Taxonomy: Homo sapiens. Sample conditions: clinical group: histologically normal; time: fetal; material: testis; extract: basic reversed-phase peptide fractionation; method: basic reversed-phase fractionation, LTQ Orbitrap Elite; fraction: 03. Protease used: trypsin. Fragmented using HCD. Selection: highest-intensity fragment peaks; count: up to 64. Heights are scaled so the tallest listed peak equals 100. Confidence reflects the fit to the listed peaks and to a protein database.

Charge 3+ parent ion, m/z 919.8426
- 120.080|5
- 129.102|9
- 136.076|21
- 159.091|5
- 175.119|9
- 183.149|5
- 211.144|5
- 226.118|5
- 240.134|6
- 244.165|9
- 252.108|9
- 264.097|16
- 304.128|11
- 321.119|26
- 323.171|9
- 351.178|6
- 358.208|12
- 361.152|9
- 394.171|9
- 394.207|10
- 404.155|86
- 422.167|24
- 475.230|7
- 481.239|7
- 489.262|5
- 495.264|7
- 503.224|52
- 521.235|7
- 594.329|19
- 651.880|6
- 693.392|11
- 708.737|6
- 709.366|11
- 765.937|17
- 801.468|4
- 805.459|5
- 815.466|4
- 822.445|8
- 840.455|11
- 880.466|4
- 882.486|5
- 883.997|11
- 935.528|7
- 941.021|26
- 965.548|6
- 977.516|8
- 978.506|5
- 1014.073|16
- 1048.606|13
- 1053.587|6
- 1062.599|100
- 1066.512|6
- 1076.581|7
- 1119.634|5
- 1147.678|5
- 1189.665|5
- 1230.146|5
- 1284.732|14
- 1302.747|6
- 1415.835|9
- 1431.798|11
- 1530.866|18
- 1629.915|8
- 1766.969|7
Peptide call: (+43.01)-GYGTVIPPQASLVFHVLLIDVHNPK
Certainty: very high, 99%
Theoretical neutral mass: 2756.5014 Da; Precursor error: +1.7 ppm; Cleavages seen: 19 of 24; Protein's organism: Homo sapiens; Order not shown by the fragments: G1-Y2, Q9-L12, P24-K25
Assignments: 120.080 immonium F; 129.102 y1-H2O; 136.076 immonium Y; 183.149 int. IP-CO; 211.144 int. IP; 226.118 int. PQ; 244.165 y2; 252.108 int. HN; 264.097 b2; 321.119 b3; 323.171 int. PPQ; 351.178 int. VHN; 358.208 y3; 394.171 a4; 394.207 int. PPQA; 404.155 b4-H2O; 422.167 b4; 481.239 int. PPQAS; 495.264 y4; 503.224 b5-H2O; 521.235 b5; 594.329 y5; 709.366 y6; 765.937 y13++; 822.445 y7; 935.528 y8; 965.548 y17++; 1014.073 y18++; 1048.606 y9; 1053.587 y19-H2O++; 1062.599 y19++; 1147.678 y10; 1284.732 y11; 1431.798 y12; 1530.866 y13